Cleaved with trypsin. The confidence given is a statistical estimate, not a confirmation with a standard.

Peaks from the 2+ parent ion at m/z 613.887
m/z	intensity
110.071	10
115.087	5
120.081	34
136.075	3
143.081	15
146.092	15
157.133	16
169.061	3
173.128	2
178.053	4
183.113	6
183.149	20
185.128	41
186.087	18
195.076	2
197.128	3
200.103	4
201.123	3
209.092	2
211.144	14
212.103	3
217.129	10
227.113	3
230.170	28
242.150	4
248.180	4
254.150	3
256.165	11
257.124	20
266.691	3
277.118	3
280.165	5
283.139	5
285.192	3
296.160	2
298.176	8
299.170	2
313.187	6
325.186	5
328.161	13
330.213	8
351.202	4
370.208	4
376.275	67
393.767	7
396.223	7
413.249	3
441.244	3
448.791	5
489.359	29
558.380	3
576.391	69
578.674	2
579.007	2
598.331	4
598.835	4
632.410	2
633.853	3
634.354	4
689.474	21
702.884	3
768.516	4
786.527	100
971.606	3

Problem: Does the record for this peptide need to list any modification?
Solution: Yes. What should be reported: a TMT 6/10/11-plex tag on K10.

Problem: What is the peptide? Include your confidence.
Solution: IAAGQPLSIK(tmt)
P(correct): 99%

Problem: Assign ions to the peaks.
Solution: 376.275 = y1 | 489.359 = y2 | 576.391 = y3 | 689.474 = y4 | 786.527 = y5 | 393.767 = y5^2+ | 971.606 = y7 | 185.128 = b2 | 256.165 = b3 | 313.187 = b4 | 441.244 = b5 | 558.380 = y3-18 | 768.516 = y5-18 | 448.791 = y6-18^2+ | 634.354 = b7-17 | 157.133 = a2 | 285.192 = a4 | 413.249 = a5 | 115.087 = internal-AA-28 | 143.081 = internal-AA | 173.128 = internal-LS-28 | 183.113 = internal-LS-18 | 183.149 = internal-PL-28 | 186.087 = internal-GQ | 200.103 = internal-AAG | 201.123 = internal-LS | 211.144 = internal-PL | 257.124 = internal-AGQ | 280.165 = internal-PLS-18 | 283.139 = internal-GQP | 298.176 = internal-PLS | 328.161 = internal-AAGQ | 396.223 = internal-GQPL | 230.170 = cleaved tag

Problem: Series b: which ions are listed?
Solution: b2, b3, b4 and b5.